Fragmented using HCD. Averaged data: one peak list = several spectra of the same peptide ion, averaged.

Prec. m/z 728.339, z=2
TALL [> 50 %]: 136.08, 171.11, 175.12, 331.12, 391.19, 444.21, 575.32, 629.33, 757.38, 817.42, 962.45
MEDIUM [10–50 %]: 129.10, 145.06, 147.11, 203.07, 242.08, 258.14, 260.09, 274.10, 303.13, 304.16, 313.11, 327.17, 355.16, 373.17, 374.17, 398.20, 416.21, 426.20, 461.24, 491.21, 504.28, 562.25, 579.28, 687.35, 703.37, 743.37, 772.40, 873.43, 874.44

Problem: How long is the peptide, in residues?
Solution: Residues: 13.

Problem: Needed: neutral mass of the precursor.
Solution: A neutral mass of 1454.663 Da follows from (m/z − 1.00728) × 2.

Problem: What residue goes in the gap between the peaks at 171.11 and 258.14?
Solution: A residue mass of 87.03, that of serine (S), matches the observed gap of 87.03.

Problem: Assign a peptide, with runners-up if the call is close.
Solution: IGSDAY(+31.99)NQALSER
ID confidence: 0.99
Not ruled out: none close

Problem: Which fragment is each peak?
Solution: Imm-Y 136.08, internal GS 145.06, b2+ 171.11, y1+ 175.12, internal SD 203.07, internal GSD-H2O 242.08, b3+ 258.14, internal GSD 260.09, internal SDA 274.10, y2+ 304.16, internal GSDA 331.12, b4-H2O+ 355.16, b4+ 373.17, y3-NH3+ 374.17, y3+ 391.19, a5+ 416.21, b5-H2O+ 426.20, b5+ 444.21, y4+ 504.28, y5+ 575.32, y6+ 703.37, y7+ 817.42

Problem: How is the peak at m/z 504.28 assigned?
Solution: The signal at m/z 504.28 corresponds to y4+, namely the last 4 residues (LSER), charge 1+.

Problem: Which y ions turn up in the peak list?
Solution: y1, y2, y3, y4, y5, y6 and y7.

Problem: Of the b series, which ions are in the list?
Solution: b2, b3, b4 and b5.